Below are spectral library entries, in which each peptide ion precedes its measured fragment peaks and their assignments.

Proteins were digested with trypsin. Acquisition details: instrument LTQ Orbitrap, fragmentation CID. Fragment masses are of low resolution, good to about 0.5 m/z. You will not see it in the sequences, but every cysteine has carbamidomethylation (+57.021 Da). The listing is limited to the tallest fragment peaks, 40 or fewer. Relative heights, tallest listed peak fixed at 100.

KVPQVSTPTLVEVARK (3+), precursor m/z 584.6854
(183.2,1)
(226.3,2)
(228.3,2) = b(2)
(301.6,1)
(325.2,1)
(345.4,1)
(351.5,1)
(374.3,1)
(404.0,1)
(473.3,4) = y(4)
(474.3,2)
(503.3,6)
(507.3,2)
(509.3,50) = y(14)^3+
(512.5,1)
(517.6,1)
(542.4,7) = y(15)^3+
(548.9,1)
(557.6,2)
(601.0,5) = y(11)^2+
(602.5,7) = y(5)
(603.6,2) = y(5) M+1
(650.8,13) = y(12)^2+
(699.7,2)
(701.6,5) = y(6)
(706.1,3)
(714.7,3) = y(13)^2+
(745.1,1)
(745.9,1)
(754.5,7)
(763.3,100) = y(14)^2+
(764.5,3)
(804.1,4)
(812.9,14) = y(15)^2+
(814.6,1) = y(7)
(938.8,1)
(1012.7,5) = y(9)
(1013.8,2) = y(9) M+1
(1201.0,1)
(1300.0,1)
Estimated probability: 0.99

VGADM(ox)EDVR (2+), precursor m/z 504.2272
(175.2,18) = y(1)
(196.2,13)
(224.2,18)
(228.1,8) = b(3)
(274.3,100) = y(2)
(282.1,9)
(343.1,10)
(382.6,12)
(389.3,9) = y(3)
(390.7,11) = y(6)^2+
(418.4,13)
(426.3,14) = y(7)^2+
(445.7,10)
(450.7,9)
(451.5,10)
(454.0,8)
(454.9,11) = y(8)^2+
(463.5,9)
(472.1,27)
(476.7,9)
(518.4,11) = y(4)
(528.4,8)
(585.4,14)
(635.4,49)
(636.4,90)
(637.4,20)
(665.4,26) = y(5)
(670.4,11)
(691.5,9)
(716.3,18) = b(7)-H2O
(731.6,23)
(734.3,78) = b(7)
(735.4,11) = b(7) M+1
(763.4,8) = y(6)-NH3
(764.5,28)
(778.5,15)
(779.5,14)
(780.4,34) = y(6)
(851.5,13) = y(7)
(908.5,32) = y(8)
Estimated probability: 0.99

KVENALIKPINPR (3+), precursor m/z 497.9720
(183.4,4)
(298.9,15) = y(5)^2+
(362.9,10) = y(6)^2+
(386.4,7) = y(3)
(397.7,4)
(411.5,4)
(423.5,3)
(444.8,5)
(455.8,21)
(461.6,5)
(462.5,5)
(463.5,3)
(467.6,3)
(469.6,3)
(470.4,3)
(524.1,3)
(525.2,6)
(542.5,4) = b(5)
(557.7,4)
(568.5,4) = y(10)^2+
(569.1,6)
(586.4,7)
(596.5,100) = y(5)
(597.6,19) = y(5) M+1
(621.5,5)
(622.6,6)
(623.9,6)
(624.7,6)
(633.2,38) = y(11)^2+
(638.4,12) = b(6)-NH3
(655.6,4) = b(6)
(682.8,77) = y(12)^2+
(687.4,3)
(724.6,13) = y(6)
(725.5,3) = y(6) M+1
(751.4,13)
(767.9,4)
(768.6,18) = b(7)
(837.6,6) = y(7)
(896.6,4) = b(8)
Estimated probability: 0.99

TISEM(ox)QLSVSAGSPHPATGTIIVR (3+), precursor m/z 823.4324
(524.0,4)
(533.1,9) = y(10)^2+
(581.6,6) = y(11)^2+
(605.3,7)
(625.1,17) = y(12)^2+
(644.7,11)
(653.5,10) = y(13)^2+
(654.2,5) = b(13)^2+
(674.6,4)
(680.4,11)
(688.4,4) = b(6)-H2O
(689.2,16) = y(14)^2+ or b(6)-NH3
(723.4,6)
(724.1,4)
(732.7,53) = y(15)^2+
(746.4,11)
(752.3,28) = y(22)^3+
(773.4,7)
(782.3,30) = y(16)^2+
(788.0,4)
(825.9,5)
(882.1,18) = y(18)^2+
(882.9,11)
(927.7,29) = y(9)
(928.8,7) = y(9) M+1
(937.6,8)
(946.1,11) = y(19)^2+
(946.8,6)
(987.7,7)
(988.5,4)
(1020.1,19)
(1057.5,7)
(1058.5,4)
(1084.0,5) = y(21)^2+
(1084.9,5)
(1095.8,4)
(1119.0,5)
(1128.0,100) = y(22)^2+
(1161.6,4) = y(11)
(1162.2,4)
Estimated probability: 0.99

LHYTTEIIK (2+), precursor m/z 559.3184
(178.2,3)
(190.1,3)
(223.3,4) = a(2)
(234.2,13) = b(2)-NH3
(251.2,47) = b(2)
(260.2,2) = y(2)
(373.4,3) = y(3)
(396.2,4) = b(3)-H2O
(413.4,2)
(414.3,14) = b(3)
(429.5,2)
(443.4,4)
(457.4,18)
(458.4,2)
(494.0,8)
(503.0,39) = y(8)^2+
(514.2,2)
(515.4,8) = b(4)
(516.4,2) = b(4) M+1
(522.9,2)
(523.5,10)
(532.6,6)
(533.2,2)
(603.4,4) = y(5)
(626.5,2)
(641.2,2)
(660.9,4)
(661.7,4)
(671.6,2)
(693.0,2)
(704.5,25) = y(6)
(705.6,3) = y(6) M+1
(745.5,4) = b(6)
(823.4,7)
(849.6,8) = y(7)-H2O
(857.8,3)
(858.5,5) = b(7)
(867.5,100) = y(7)
(868.6,13) = y(7) M+1
(971.5,4) = b(8)
Estimated probability: 0.99